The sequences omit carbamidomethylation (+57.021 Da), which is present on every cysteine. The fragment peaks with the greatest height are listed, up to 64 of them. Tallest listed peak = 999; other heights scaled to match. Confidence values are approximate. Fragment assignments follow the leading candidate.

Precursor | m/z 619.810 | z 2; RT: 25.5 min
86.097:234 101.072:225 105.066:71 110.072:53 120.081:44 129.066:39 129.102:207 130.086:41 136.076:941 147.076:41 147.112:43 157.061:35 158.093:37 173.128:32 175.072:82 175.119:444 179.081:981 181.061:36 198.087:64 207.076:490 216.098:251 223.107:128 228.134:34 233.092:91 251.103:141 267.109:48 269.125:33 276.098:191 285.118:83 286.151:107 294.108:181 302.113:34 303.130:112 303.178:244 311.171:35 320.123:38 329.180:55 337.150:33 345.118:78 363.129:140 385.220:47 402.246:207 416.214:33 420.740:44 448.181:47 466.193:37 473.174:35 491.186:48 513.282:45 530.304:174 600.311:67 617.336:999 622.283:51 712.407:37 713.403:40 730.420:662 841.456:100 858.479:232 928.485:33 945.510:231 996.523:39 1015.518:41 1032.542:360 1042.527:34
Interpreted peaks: y1 at 175.12, y2 at 303.18, y3 at 402.25, y4 at 530.30, y5 at 617.34, y6 at 730.42, y7 at 858.48, y8 at 945.51, y9 at 1032.54, b1 at 207.08, b2 at 294.11, b5 at 622.28, y1-NH3 at 158.09, y2-NH3 at 286.15, y3-NH3 at 385.22, y4-NH3 at 513.28, y5-NH3 at 600.31, y6-H2O at 712.41, y7-NH3 at 841.46, y7-H2O²⁺ at 420.74, y8-NH3 at 928.49, y9-NH3 at 1015.52, b2-H2O at 276.10, b3-H2O at 363.13, b4-H2O at 491.19, a1 at 179.08, internal SS-CO at 147.08, internal SS-H2O at 157.06, internal SS at 175.07, internal SQ-H2O at 198.09, internal SQ at 216.10, internal QV at 228.13, internal SSQ-H2O at 285.12, internal SSQ at 303.13, internal SQL-H2O at 311.17, internal SQL at 329.18, internal SSQL at 416.21, imm. L/I at 86.10, imm. Q at 101.07, imm. Y at 136.08
Best match: [Carbamyl]-YSSQLSQVQR
How sure: high
Other contenders: none
Modifications: carbamylation on the N-terminus
Cleavages seen: 9 of 9
Protein match: Keratin, type I cuticular Ha3-I (KRT33A, O76009)
Taxon: Homo sapiens
Neutral mass: 1237.605 Da
Order not fixed by the main ion series: none

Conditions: The sample was taken from Homo sapiens. Experimental condition: material: lung tissue; clinical group: lung squamous cell carcinoma tumor; method: label-free LC-MS/MS, Q Exactive, basic reversed-phase fractionation; fraction: bRPLC fraction 08. Digest: trypsin. These are HCD spectra.